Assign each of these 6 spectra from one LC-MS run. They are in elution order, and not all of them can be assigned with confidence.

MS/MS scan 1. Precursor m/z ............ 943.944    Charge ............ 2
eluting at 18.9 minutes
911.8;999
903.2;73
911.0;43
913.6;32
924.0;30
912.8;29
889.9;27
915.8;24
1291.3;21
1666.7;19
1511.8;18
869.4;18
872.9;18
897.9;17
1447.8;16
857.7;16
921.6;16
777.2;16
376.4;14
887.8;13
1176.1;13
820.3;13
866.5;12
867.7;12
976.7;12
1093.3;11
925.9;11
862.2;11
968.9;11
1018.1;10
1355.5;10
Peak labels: y1+ 376.4
First choice: [+229.1629]-SQSPTC[+57.0215]QM[+15.9949]C[+57.0215]GEK[+229.1629] (confidence 90%)
Monoisotopic mass: 1885.8738 Da | Taxon: Homo sapiens | Observed mass: 1885.873 Da

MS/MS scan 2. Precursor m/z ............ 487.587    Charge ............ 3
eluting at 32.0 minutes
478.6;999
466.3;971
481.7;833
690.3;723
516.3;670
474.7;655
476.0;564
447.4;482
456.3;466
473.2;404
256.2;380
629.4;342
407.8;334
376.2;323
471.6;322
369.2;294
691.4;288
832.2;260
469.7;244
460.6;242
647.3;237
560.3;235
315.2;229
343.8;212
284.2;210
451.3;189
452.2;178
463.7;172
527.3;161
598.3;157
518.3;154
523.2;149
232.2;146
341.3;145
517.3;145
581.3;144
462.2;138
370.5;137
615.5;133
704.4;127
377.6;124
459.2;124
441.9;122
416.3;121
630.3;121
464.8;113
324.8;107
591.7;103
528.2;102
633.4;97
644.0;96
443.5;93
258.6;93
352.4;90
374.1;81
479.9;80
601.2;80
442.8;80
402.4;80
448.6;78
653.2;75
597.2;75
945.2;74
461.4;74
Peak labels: y2+ 232.2; y3+ 369.2; y4+ 516.3; y4++ 258.6; y5+ 629.4; y7++ 407.8; y8++ 451.3; b2+ 374.1; b4+ 560.3; b5+ 647.3; b6+ 704.4; b8++ 473.2; b10++ 615.5; b11++ 644.0; b6-H2O++ 343.8; parent-H2O+++ 481.7; y4+ isotope 517.3; y5+ isotope 630.3
First choice: [+229.1629]-GSDASGQLFHGR (confidence 99%)
Monoisotopic mass: 1459.7371 Da | Taxon: Homo sapiens | Observed mass: 1459.739 Da

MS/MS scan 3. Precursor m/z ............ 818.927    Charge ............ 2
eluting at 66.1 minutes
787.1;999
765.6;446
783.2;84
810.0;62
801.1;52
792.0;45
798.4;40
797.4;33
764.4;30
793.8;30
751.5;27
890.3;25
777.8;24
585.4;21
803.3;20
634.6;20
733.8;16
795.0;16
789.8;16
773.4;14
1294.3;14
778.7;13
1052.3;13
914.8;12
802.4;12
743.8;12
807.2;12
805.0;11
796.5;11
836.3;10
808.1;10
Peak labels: y6+ 765.6; b3+ 585.4; b5-H2O+ 783.2; parent-H2O++ 810.0
First choice: [+229.1629]-LLESEAM[+15.9949]NESLR (confidence 90%)
Monoisotopic mass: 1635.8341 Da | Taxon: Homo sapiens | Observed mass: 1635.839 Da

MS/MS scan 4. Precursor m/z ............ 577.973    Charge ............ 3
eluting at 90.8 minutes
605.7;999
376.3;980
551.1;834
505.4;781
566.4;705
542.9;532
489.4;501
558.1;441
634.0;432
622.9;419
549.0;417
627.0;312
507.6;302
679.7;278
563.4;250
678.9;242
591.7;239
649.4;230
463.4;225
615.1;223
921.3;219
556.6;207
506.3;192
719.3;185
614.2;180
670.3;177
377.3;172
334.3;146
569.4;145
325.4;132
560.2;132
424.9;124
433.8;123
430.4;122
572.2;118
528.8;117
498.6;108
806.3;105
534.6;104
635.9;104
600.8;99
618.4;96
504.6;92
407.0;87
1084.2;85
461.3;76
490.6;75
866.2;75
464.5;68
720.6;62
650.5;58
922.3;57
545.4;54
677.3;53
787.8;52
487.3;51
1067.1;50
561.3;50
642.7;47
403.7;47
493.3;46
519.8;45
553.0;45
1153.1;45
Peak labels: y1+ 376.3; y2+ 505.4; y3+ 618.4; b7++ 558.1; b8++ 614.2; b9++ 678.9; y2-H2O+ 487.3; b7-H2O++ 549.0; b5-H2O++ or y5-H2O++ 424.9; y5++ or b5++ 433.8; y6++ or b6++ 507.6; b4+ or y4+ 719.3; y1+ isotope 377.3; y2+ isotope 506.3
First choice: [+229.1629]-NVEM[+15.9949]FM[+15.9949]TIEK[+229.1629] (confidence 99%)
Monoisotopic mass: 1730.8989 Da | Taxon: Homo sapiens | Observed mass: 1730.897 Da

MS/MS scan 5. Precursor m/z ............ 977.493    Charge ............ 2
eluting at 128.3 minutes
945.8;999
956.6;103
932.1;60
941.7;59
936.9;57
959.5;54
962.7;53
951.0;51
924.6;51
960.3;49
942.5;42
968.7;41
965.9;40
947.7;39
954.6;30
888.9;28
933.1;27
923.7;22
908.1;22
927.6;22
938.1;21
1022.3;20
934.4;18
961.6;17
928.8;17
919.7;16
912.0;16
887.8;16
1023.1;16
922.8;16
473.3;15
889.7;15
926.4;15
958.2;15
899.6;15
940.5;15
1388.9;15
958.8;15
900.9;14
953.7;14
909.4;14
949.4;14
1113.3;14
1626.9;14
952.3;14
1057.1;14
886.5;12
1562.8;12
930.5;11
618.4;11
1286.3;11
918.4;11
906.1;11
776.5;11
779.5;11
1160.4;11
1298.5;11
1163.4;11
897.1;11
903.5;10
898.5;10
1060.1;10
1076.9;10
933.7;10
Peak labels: y7+ 908.1; b7+ 932.1; b7+ isotope 933.1
First choice: [+229.1629]-VASGIC[+57.0215]DNLLTC[+57.0215]VM[+15.9949]R (confidence 60%)
Observed mass: 1952.971 Da

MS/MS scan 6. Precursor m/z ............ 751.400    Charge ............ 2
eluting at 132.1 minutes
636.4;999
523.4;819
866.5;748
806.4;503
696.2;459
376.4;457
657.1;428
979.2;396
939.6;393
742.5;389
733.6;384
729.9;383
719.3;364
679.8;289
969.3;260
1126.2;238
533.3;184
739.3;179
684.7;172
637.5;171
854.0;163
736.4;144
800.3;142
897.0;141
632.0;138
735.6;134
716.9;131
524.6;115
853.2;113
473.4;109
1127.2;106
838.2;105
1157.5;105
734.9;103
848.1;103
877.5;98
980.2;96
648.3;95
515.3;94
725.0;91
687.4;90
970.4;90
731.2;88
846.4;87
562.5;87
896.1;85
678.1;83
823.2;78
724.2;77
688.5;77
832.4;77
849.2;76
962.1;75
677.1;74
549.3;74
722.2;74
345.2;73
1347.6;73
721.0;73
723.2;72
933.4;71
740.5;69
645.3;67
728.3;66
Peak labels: y1+ 376.4; y2+ 523.4; y3+ 636.4; y5+ 806.4; y6+ 969.3; y7++ 549.3; y9++ 657.1; b4+ 533.3; b5+ 696.2; b7+ 866.5; b4-H2O+ 515.3; b5-H2O+ 678.1; b6-NH3+ 736.4; parent-H2O++ 742.5; y2+ isotope 524.6; y3+ isotope 637.5; y6+ isotope 970.4
First choice: [+42.0106]-M[+15.9949]TNQYGILFK[+229.1629] (confidence 99%)
Monoisotopic mass: 1500.7849 Da | Taxon: Homo sapiens | Observed mass: 1500.785 Da

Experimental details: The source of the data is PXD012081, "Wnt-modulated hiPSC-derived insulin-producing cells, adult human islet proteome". The analysed material came from Homo sapiens. Conditions of this sample: run type: fraction series; material: hiPSC-derived pancreatic endocrine cells and adult pancreatic islets (mixed in TMT pool); extract: basic pH reversed-phase peptide fraction. Proteins were proteolysed with trypsin. The spectra come from Orbitrap Fusion, and fragmentation was by CID. Fragments were measured at unit resolution, so match them within 0.5 m/z.